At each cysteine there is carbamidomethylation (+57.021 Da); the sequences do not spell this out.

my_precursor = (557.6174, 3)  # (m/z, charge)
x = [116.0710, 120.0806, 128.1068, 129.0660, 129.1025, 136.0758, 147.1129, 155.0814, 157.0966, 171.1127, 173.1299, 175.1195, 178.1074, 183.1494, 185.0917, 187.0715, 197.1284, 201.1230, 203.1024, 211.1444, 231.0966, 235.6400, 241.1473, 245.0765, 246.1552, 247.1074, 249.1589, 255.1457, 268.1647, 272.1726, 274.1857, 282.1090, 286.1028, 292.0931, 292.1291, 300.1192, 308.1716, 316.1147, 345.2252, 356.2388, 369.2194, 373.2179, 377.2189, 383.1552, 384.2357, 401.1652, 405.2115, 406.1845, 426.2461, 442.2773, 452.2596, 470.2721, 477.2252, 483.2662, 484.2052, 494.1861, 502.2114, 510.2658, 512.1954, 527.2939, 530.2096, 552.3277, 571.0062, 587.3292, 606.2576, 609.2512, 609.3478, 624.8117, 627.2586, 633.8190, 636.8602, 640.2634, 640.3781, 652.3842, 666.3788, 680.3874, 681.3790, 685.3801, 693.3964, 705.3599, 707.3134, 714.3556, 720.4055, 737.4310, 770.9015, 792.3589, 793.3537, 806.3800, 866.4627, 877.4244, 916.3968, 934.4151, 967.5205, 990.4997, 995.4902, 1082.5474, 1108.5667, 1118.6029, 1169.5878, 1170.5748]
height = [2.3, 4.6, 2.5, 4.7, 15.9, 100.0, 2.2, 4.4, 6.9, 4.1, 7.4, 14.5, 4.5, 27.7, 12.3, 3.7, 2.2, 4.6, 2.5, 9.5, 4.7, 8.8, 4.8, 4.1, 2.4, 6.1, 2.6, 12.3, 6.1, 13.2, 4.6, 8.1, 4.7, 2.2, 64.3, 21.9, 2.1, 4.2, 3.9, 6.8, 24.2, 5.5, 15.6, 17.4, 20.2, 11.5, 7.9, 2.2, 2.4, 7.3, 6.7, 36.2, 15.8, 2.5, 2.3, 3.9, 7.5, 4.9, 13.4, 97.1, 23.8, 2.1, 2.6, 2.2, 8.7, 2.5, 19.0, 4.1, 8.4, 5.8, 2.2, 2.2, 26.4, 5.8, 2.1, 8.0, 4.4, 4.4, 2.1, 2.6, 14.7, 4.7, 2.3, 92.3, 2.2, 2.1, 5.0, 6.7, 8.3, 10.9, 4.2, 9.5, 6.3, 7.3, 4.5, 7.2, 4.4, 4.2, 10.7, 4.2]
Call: AGYLPSDTEPLGPTPR
Chance of being right: 0.99
Modified residues: none | Formula: C74H115N19O25 | Mass error: -0.5 ppm | Cleavages seen: 13 of 15 | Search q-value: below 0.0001 | Protein match: Nitroreductase domain-containing protein (FRAAL1586, Q0RQD4) | Residues: 293-308 | Protein's organism: Frankia alni | Measured neutral mass: 1669.830 Da | Order not shown by the fragments: A1-G2, T8-E9
Identified fragments: immonium Y = 136.0758 | y(5) = 527.2939 | y(7) = 737.4310 | b(3) = 292.1291 | y(4) = 470.2721 | internal LP-CO = 183.1494 | y(6) = 640.3781 | y(7)++ = 369.2194 | internal PSDTE = 530.2096 | internal PSD = 300.1192 | a(4) = 377.2189 | y(1) = 175.1195 | y(2) = 272.1726 | internal PS = 185.0917 | y(2)-NH3 = 255.1457 | internal PSDT = 401.1652 | y(11) = 1169.5878 | b(9) = 934.4151 | internal LP = 211.1444 | y(4)++ = 235.6400 | internal PSDTEP = 627.2586 | internal PSD-H2O = 282.1090 | b(4) = 405.2115 | y(10) = 1082.5474 | internal PS-CO = 157.0966 | y(4)-H2O = 452.2596 | y(9) = 967.5205 | internal PLG = 268.1647 | y(12)++ = 633.8190 | y(3) = 373.2179 | y(5)-NH3 = 510.2658 | internal TE = 231.0966 | b(2) = 129.0660 | y(3)-H2O++ = 178.1074 | internal GP = 155.0814 | b(9)-H2O = 916.3968 | internal LG = 171.1127 | y(12)-H2O++ = 624.8117 | internal TE-CO = 203.1024 | y(7)-NH3 = 720.4055

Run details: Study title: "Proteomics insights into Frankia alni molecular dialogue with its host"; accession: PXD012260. The sample derives from Frankia alni ACN14a. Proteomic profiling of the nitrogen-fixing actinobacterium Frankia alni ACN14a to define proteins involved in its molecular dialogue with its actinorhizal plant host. Experimental condition: strain: ACN14a. The proteins underwent trypsin digestion. Which instrument? Q Exactive.